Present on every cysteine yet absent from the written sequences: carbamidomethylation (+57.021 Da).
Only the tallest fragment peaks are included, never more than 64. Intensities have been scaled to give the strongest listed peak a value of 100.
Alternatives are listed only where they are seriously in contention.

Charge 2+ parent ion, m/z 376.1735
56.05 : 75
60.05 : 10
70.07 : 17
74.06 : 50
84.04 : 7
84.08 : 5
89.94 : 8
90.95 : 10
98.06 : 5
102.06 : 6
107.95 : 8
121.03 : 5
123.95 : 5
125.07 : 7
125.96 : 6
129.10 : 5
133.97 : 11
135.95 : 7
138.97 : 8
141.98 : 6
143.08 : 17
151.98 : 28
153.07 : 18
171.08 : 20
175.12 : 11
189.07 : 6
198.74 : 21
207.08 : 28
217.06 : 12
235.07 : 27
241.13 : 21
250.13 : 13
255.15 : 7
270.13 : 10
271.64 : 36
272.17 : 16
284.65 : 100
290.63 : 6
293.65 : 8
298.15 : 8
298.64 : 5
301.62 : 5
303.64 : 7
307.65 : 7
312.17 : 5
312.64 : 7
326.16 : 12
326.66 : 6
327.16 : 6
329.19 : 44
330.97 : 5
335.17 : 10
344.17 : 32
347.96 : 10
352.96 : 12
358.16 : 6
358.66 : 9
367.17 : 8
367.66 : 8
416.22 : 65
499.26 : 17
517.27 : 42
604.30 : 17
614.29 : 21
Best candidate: M(ox)STSGPR
Assignment confidence: confident
Modified residues: oxidation on M1 | Precursor error: -0.8 ppm | Bond coverage: 6 of 6 | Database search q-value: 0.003 | Protein: Keratin, type II cytoskeletal 8 (Krt8, P11679) | Neutral mass: 750.332 Da | Residues the ladder does not order: none
Peak labels:
56.05 : 75 (?)
60.05 : 10 (immonium S)
70.07 : 17 (immonium P)
74.06 : 50 (immonium T)
84.04 : 7 (?)
84.08 : 5 (?)
89.94 : 8 (?)
90.95 : 10 (?)
98.06 : 5 (?)
102.06 : 6 (?)
107.95 : 8 (?)
121.03 : 5 (?)
123.95 : 5 (?)
125.07 : 7 (?)
125.96 : 6 (?)
129.10 : 5 (?)
133.97 : 11 (?)
135.95 : 7 (?)
138.97 : 8 (?)
141.98 : 6 (?)
143.08 : 17 (?)
151.98 : 28 (?)
153.07 : 18 (?)
171.08 : 20 (b2-CH4SO+)
175.12 : 11 (y1+)
189.07 : 6 (?)
198.74 : 21 (?)
207.08 : 28 (a2+)
217.06 : 12 (b2-H2O+)
235.07 : 27 (b2+)
241.13 : 21 (?)
250.13 : 13 (y5-H2O++)
255.15 : 7 (y2-NH3+)
270.13 : 10 (?)
271.64 : 36 (?)
272.17 : 16 (y2+)
284.65 : 100 (?)
290.63 : 6 (?)
293.65 : 8 (y6-H2O++)
298.15 : 8 (?)
298.64 : 5 (?)
301.62 : 5 (?)
303.64 : 7 (?)
307.65 : 7 (?)
312.17 : 5 (y3-NH3+)
312.64 : 7 (?)
326.16 : 12 (?)
326.66 : 6 (?)
327.16 : 6 (?)
329.19 : 44 (y3+)
330.97 : 5 (?)
335.17 : 10 (?)
344.17 : 32 (precursor-CH4SO++)
347.96 : 10 (?)
352.96 : 12 (?)
358.16 : 6 (?)
358.66 : 9 (?)
367.17 : 8 (precursor-H2O++)
367.66 : 8 (precursor-NH3++)
416.22 : 65 (y4+)
499.26 : 17 (y5-H2O+)
517.27 : 42 (y5+)
604.30 : 17 (y6+)
614.29 : 21 (?)

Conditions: Source species: Mus musculus. Sample conditions: strain: C57BL/6N; material: colonic mucus, MUC2 gel band; genotype: wild type. Digestion: trypsin. Note that the data were acquired on Q Exactive HF with HCD fragmentation.